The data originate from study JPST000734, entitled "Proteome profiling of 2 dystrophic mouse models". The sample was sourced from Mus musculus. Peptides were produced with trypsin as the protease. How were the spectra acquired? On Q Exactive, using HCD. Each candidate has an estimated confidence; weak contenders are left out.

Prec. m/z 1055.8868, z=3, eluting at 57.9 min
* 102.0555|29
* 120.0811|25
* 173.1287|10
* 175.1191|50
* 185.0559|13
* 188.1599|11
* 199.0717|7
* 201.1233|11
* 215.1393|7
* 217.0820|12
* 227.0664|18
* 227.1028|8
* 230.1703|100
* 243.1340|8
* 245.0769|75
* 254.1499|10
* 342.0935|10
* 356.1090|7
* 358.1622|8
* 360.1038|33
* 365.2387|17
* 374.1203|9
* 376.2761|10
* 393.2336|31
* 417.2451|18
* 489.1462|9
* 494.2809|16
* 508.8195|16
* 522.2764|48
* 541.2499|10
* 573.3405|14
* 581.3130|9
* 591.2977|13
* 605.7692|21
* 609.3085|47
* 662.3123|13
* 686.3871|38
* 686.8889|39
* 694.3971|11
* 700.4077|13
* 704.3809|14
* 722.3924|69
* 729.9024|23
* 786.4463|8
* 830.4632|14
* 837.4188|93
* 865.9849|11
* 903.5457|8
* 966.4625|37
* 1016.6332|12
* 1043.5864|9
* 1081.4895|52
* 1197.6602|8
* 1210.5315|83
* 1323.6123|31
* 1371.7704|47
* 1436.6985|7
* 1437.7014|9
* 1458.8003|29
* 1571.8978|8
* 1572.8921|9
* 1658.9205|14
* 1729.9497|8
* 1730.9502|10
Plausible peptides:
#1 (tmt)-YESIDEDELLASLSPEELK(tmt)ELER (near certain)
Modifications: a TMT 6/10/11-plex tag on the N-terminus and a TMT 6/10/11-plex tag on K19; Error: +0.1 ppm; Bonds covered: 19 of 22; Measured neutral mass: 3164.639 Da
Fragment ions:
* 102.0555|29 E immonium
* 120.0811|25 ?
* 173.1287|10 int SI-28
* 175.1191|50 y1
* 185.0559|13 ?
* 188.1599|11 ?
* 199.0717|7 int ES-18
* 201.1233|11 int SI
* 215.1393|7 int EL-28
* 217.0820|12 int ES
* 227.0664|18 int DE-18
* 227.1028|8 int PE
* 230.1703|100 cleaved tag
* 243.1340|8 int EL
* 245.0769|75 int DE
* 254.1499|10 ?
* 342.0935|10 int DED-18
* 356.1090|7 int EDE-18
* 358.1622|8 int IDE
* 360.1038|33 int DED
* 365.2387|17 a1
* 374.1203|9 int EDE
* 376.2761|10 ?
* 393.2336|31 b1
* 417.2451|18 y3
* 489.1462|9 int DEDE
* 494.2809|16 a2
* 508.8195|16 y6^2
* 522.2764|48 b2
* 541.2499|10 ?
* 573.3405|14 y7^2
* 581.3130|9 a3
* 591.2977|13 b3-18
* 605.7692|21 ?
* 609.3085|47 b3
* 662.3123|13 ?
* 686.3871|38 y9^2
* 686.8889|39 y9^2 iso1
* 694.3971|11 a4
* 700.4077|13 ?
* 704.3809|14 b4-18
* 722.3924|69 b4
* 729.9024|23 y10^2
* 786.4463|8 y11^2
* 830.4632|14 ?
* 837.4188|93 b5
* 865.9849|11 ?
* 903.5457|8 y5
* 966.4625|37 b6
* 1016.6332|12 y6
* 1043.5864|9 ?
* 1081.4895|52 b7
* 1197.6602|8 ?
* 1210.5315|83 b8
* 1323.6123|31 b9
* 1371.7704|47 y9
* 1436.6985|7 b10
* 1437.7014|9 b10 iso1
* 1458.8003|29 y10
* 1571.8978|8 y11
* 1572.8921|9 y11 iso1
* 1658.9205|14 y12
* 1729.9497|8 y13
* 1730.9502|10 y13 iso1